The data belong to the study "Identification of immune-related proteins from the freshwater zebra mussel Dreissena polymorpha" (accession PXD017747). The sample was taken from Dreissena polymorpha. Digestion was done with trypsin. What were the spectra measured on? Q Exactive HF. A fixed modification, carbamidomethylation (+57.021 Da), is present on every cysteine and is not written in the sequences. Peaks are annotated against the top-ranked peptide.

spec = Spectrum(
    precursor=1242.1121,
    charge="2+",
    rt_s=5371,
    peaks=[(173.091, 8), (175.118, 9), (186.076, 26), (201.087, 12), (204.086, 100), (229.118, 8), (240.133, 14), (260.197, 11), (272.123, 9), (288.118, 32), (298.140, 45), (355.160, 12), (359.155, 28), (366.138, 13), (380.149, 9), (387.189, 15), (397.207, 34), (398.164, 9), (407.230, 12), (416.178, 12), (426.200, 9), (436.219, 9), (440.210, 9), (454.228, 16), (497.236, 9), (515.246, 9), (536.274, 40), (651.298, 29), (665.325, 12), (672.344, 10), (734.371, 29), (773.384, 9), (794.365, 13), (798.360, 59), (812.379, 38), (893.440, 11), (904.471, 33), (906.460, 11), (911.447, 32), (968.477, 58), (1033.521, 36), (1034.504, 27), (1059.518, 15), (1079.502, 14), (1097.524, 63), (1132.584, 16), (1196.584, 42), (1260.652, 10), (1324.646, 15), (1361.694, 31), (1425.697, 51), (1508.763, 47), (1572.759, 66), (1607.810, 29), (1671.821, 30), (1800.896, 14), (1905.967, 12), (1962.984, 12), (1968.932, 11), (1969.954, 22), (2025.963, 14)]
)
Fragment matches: {"y2": 260.197, "y3": 407.230, "y4": 536.274, "y5": 651.298, "y6": 798.360, "y8": 968.477, "y9": 1097.524, "y10": 1196.584, "y11": 1324.646, "y12": 1425.697, "y14": 1671.821, "y15": 1800.896, "y17": 1968.932, "y18": 2025.963, "b4": 387.189, "b6": 515.246, "b9": 812.379, "b10": 911.447, "b16": 1572.759, "y6-CH4SO": 734.371, "y9-CH4SO": 1033.521, "y9-H2O": 1079.502, "y10-CH4SO": 1132.584, "y11-CH4SO": 1260.652, "y12-CH4SO": 1361.694, "y13-CH4SO": 1508.763, "b3-H2O": 240.133, "b5-H2O": 440.210, "b6-H2O": 497.236, "b8-H2O": 665.325, "b9-H2O": 794.365, "b10-H2O": 893.440, "int(AE-CO)": 173.091, "int(AE)": 201.087, "int(EV)": 229.118, "int(AEA)": 272.123, "int(SAE)": 288.118, "int(PAE)": 298.140, "int(EAGP)": 355.160, "int(SAEA)": 359.155, "int(PAEV)": 397.207}
Plausible peptides:
#1 VSAEAGPAEVFTQVEGIFDEM(ox)LK, probability 0.90
Elemental formula: C110H171N25O38S | Calculated monoisotopic mass: 2482.1938 Da | Precursor error: +6.4 ppm | Bond coverage: 17 of 22 | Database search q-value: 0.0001 | Protein: adenylate kinase (DPMN_152544, A0A9D4FHM8) | Protein's organism: Dreissena polymorpha | Precursor neutral mass: 2482.210 Da | Stretches of unproven order: V1-E4, P7-A8, L22-K23